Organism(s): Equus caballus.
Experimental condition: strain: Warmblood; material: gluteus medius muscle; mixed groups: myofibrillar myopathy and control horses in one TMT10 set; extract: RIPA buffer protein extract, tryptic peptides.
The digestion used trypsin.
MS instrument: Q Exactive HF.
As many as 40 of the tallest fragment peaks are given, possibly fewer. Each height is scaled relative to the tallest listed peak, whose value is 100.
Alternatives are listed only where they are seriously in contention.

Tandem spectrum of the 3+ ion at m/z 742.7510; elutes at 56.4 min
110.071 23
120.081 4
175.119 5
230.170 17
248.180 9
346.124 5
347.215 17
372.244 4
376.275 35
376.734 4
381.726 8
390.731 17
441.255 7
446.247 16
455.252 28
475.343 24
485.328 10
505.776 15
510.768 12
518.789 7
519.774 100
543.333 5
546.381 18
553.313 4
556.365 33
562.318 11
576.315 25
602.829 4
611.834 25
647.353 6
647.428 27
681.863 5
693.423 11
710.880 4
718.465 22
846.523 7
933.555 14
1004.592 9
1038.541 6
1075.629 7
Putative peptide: (+229.16)-AALAHSEEIAASQATAVK(+229.16), 0.99
Modified residues: a TMT 6/10/11-plex tag on the N-terminus and a TMT 6/10/11-plex tag on K18 | Formula: C91[13C]8H166N24[15N]2O31 | Precursor error: -4.9 ppm | Matched intensity: 88% | Cleavages seen: 16 of 17 | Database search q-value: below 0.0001 | Protein match: Plectin (PLEC, A0A9L0RSR0) | Position in protein: 2837-2854 | Species: Equus caballus | Order not shown by the fragments: A1-A2
Interpreted peaks:
110.071 23 Imm-H
120.081 4 unassigned
175.119 5 unassigned
230.170 17 whole tag
248.180 9 unassigned
346.124 5 int. SEE
347.215 17 b5²⁺
372.244 4 b2
376.275 35 y1
376.734 4 unassigned
381.726 8 b6-H2O²⁺
390.731 17 b6²⁺
441.255 7 unassigned
446.247 16 b7-H2O²⁺
455.252 28 b7²⁺
475.343 24 y2
485.328 10 b3
505.776 15 unassigned
510.768 12 b8-H2O²⁺
518.789 7 unassigned
519.774 100 b8²⁺
543.333 5 unassigned
546.381 18 y3
553.313 4 unassigned
556.365 33 b4
562.318 11 unassigned
576.315 25 b9²⁺
602.829 4 b10-H2O²⁺
611.834 25 b10²⁺
647.353 6 b11²⁺
647.428 27 y4
681.863 5 b12-H2O²⁺
693.423 11 b5
710.880 4 unassigned
718.465 22 y5
846.523 7 y6
933.555 14 y7
1004.592 9 y8
1038.541 6 b8
1075.629 7 y9